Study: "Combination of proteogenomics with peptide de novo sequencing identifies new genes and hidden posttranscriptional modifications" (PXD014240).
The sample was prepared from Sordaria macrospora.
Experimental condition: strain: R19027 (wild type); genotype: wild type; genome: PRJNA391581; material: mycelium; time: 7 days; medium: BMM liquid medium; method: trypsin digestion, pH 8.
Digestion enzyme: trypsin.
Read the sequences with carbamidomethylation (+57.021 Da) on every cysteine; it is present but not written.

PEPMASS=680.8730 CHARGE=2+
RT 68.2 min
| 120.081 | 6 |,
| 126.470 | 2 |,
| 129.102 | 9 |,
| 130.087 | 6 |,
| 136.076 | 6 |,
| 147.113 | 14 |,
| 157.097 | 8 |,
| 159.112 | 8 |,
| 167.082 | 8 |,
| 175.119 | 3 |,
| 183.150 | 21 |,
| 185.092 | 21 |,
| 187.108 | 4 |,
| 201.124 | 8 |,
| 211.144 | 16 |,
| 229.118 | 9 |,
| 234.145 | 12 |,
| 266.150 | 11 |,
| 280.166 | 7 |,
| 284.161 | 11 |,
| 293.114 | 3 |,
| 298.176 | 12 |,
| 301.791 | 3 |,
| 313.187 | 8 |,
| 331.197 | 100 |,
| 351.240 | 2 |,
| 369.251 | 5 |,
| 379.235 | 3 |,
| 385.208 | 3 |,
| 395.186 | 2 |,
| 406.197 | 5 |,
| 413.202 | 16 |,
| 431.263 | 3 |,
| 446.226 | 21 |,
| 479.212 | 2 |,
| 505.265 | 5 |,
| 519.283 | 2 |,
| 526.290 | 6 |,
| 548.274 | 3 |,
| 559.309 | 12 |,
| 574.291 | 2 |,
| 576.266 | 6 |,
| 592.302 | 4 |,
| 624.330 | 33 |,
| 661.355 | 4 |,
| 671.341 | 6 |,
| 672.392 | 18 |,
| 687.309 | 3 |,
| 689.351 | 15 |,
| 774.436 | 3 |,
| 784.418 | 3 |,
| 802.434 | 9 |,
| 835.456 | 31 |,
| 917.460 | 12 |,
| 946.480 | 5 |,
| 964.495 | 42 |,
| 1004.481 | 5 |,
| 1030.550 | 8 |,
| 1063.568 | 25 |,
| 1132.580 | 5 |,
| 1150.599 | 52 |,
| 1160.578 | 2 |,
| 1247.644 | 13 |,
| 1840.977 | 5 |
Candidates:
  LPSVEYLIDPSK: high, 99%
Modifications: none
Calculated mass: 1359.7286 Da
Mass error: +2.1 ppm
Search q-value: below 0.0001
Protein match: DUF676 domain-containing protein (SMACR_00861, A0A8S9A569)
Location: 786-797
Assigned peaks:
- 147.113: y1
- 234.145: y2
- 331.197: y3
- 446.226: y4
- 559.309: y5
- 672.392: y6
- 835.456: y7
- 964.495: y8
- 1063.568: y9
- 1150.599: y10
- 1247.644: y11
- 624.330: y11²⁺
- 211.144: b2
- 298.176: b3
- 526.290: b5
- 689.351: b6
- 802.434: b7
- 1030.550: b9
- 129.102: y1-H2O
- 130.087: y1-NH3
- 313.187: y3-H2O
- 946.480: y8-H2O
- 1132.580: y10-H2O
- 280.166: b3-H2O
- 379.235: b4-H2O
- 671.341: b6-H2O
- 784.418: b7-H2O
- 183.150: a2
- 661.355: a6
- 774.436: a7
- 157.097: PS-CO internal
- 159.112: SV-CO internal
- 167.082: PS-H2O internal
- 185.092: PS internal
- 187.108: SV internal
- 201.124: VE-CO internal
- 229.118: VE internal
- 266.150: PSV-H2O internal
- 284.161: PSV internal
- 293.114: EY internal
- 406.197: EYL internal
- 413.202: PSVE internal
- 479.212: SVEY internal
- 505.265: VEYL internal
- 519.283: EYLI internal
- 576.266: PSVEY internal
- 136.076: imm. Y